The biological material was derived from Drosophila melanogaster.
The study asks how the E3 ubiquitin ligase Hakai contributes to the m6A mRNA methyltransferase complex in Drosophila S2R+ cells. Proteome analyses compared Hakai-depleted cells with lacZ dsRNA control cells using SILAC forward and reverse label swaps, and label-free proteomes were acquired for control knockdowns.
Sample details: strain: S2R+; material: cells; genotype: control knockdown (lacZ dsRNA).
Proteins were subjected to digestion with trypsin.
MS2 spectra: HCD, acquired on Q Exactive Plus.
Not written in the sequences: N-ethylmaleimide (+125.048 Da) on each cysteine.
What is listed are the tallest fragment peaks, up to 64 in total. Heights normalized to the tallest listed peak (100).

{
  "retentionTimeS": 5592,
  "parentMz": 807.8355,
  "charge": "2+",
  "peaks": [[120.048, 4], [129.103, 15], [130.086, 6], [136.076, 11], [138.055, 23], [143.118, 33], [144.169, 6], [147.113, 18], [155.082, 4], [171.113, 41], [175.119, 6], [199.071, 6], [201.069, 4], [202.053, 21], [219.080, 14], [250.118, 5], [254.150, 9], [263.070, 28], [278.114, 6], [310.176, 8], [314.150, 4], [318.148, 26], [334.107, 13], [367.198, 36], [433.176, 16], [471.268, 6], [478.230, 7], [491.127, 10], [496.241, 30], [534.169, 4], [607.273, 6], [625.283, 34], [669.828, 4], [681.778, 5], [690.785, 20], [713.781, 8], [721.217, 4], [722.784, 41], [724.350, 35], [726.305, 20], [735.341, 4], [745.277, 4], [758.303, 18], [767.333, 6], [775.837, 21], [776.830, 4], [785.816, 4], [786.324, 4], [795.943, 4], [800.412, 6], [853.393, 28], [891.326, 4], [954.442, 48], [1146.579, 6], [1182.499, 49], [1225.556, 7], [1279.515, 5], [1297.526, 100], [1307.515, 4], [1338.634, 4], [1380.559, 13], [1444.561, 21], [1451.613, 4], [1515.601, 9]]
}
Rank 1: VAM[Oxidation]DCTEVEEGYK, 0.99
PTMs: oxidation on M3
Formula: C67H103N15O27S2
Calculated mass: 1613.6589 Da
Explained intensity: 82%
Cleavages seen: 12 of 12
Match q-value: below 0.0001
Neutral mass: 1613.656 Da
Order not shown by the fragments: none
Peaks accounted for:
129.103 y1-H2O+
130.086 y1-NH3+
136.076 imm(Y)
143.118 a2+
147.113 y1+
171.113 b2+
219.080 int. AM[Oxidation]
254.150 b3-CH4SO+
263.070 int. M[Oxidation]D
310.176 y2+
318.148 b3+
334.107 int. AM[Oxidation]D
367.198 y3+
433.176 b4+
478.230 y4-H2O+
491.127 int. M[Oxidation]DC
496.241 y4+
607.273 y5-H2O+
625.283 y5+
690.785 y11-CH4SO++
713.781 y11-H2O++
722.784 y11++
724.350 y6+
726.305 y12-CH4SO++
758.303 y12++
775.837 p-CH4SO++
853.393 y7+
891.326 b7+
954.442 y8+
1182.499 y9+
1279.515 y10-H2O+
1297.526 y10+
1380.559 y11-CH4SO+
1444.561 y11+
1515.601 y12+